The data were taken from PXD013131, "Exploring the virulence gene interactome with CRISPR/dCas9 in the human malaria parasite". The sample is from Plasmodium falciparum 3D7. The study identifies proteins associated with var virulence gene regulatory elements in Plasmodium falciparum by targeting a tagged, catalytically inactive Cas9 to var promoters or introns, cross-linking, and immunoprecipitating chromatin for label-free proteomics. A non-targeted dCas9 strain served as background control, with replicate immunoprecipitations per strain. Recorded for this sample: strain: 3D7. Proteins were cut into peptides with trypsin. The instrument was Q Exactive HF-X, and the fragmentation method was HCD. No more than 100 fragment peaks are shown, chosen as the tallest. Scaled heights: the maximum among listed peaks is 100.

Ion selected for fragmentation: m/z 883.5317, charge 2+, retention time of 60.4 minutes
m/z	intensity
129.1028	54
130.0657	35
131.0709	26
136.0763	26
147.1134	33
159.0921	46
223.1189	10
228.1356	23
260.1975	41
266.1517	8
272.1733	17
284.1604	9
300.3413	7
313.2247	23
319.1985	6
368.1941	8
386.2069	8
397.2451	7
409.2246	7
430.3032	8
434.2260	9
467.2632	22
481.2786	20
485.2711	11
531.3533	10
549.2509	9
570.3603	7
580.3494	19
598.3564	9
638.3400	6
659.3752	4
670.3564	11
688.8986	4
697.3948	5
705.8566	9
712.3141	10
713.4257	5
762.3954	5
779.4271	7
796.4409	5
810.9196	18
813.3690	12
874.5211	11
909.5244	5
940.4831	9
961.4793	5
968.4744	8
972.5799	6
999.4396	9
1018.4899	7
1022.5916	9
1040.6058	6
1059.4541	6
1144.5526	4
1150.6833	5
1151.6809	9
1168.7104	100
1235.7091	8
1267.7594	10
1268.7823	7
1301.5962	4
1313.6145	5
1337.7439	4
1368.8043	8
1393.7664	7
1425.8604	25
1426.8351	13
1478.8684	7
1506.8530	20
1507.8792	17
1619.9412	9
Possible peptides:
* IGGIGTVPVGRVETGILK: 0.99
Modified residues: none; Theoretical neutral mass: 1765.0462 Da; Precursor error: +1.5 ppm; Matched intensity: 48%; Cleavages seen: 11 of 17; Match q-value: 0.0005; Protein match: Elongation factor 1-alpha (PF3D7_1357000, Q8I0P6); Species: Plasmodium falciparum; Precursor neutral mass: 1765.049 Da; Stretches of unproven order: I1-G3, P8-V9, G10-E13
Annotated peaks: 129.10 y1-H2O, 147.11 y1, 228.14 b3, 260.20 y2, 397.25 int TVPV, 430.30 y4, 481.28 b6-H2O, 531.35 y5, 570.36 a7, 580.35 b7-H2O, 598.36 b7, 697.39 b15^2+, 713.43 y14^2+, 874.52 parent-H2O^2+, 972.58 y9, 1150.68 y11-H2O, 1151.68 y11-NH3, 1168.71 y11, 1235.71 b13, 1267.76 y12, 1368.80 y13, 1393.77 b15, 1425.86 y14, 1478.87 a16, 1506.85 b16, 1619.94 b17